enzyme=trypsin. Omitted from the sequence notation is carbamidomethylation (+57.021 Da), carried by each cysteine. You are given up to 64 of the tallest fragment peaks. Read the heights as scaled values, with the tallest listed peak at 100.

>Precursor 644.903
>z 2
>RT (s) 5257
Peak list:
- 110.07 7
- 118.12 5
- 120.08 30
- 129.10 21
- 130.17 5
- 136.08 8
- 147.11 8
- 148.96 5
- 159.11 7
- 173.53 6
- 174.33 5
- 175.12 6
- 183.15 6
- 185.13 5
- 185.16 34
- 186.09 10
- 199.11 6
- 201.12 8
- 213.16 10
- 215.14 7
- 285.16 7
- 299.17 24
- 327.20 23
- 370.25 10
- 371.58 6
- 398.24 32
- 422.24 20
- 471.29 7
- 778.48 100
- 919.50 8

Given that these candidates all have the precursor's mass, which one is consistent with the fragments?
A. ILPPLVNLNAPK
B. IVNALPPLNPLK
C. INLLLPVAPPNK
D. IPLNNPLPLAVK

Which one? B, IVNALPPLNPLK.

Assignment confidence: confident
Fragment annotation: y7 778.48, a2 185.16, b4 398.24, internal NAL 299.17, b3 327.20, y1-H2O 129.10, internal PPLN 422.24, a4 370.25, internal NA 186.09, b2 213.16, y1 147.11, internal VNA 285.16, y4 471.29, internal AL 185.13